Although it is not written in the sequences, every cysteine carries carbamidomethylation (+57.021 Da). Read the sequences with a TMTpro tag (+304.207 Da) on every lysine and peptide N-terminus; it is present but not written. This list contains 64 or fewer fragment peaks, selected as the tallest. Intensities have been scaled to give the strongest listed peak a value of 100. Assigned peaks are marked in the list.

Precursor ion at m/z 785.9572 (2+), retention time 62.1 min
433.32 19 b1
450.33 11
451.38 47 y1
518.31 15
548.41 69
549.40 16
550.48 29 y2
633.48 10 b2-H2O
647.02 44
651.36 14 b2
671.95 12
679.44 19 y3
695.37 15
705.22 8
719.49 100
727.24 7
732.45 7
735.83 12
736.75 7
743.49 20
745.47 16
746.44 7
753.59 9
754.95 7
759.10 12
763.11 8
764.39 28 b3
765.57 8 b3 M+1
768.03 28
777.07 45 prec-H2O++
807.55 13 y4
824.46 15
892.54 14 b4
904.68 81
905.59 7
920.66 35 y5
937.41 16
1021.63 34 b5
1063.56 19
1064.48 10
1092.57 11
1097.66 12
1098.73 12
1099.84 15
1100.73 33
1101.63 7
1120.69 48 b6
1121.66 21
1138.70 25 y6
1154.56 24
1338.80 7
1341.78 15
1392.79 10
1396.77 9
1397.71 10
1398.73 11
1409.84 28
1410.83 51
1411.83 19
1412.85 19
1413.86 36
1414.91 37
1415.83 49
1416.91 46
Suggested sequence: QW[Dioxidation]LQEVK
Posterior probability: 0.90
Calculated mass: 1569.9012 Da | Precursor error: -0.9 ppm | Intensity explained: 27% | Cleavages seen: 6 of 6 | From protein: Aspartate aminotransferase, mitochondrial (GOT2, P00505) | Location: 339-345 | Neutral mass: 1569.900 Da

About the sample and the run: Source organism: Homo sapiens. Conditions of this sample: strain: HEK293T; material: cell lysate, soluble fraction after heating; treatment: thermal gradient 42-62 °C (PISA); fraction: 2. Protein digestion was performed with trypsin. Mass spectrometer Orbitrap Eclipse, fragmentation CID. Expect fragment mass errors of up to 0.5 m/z.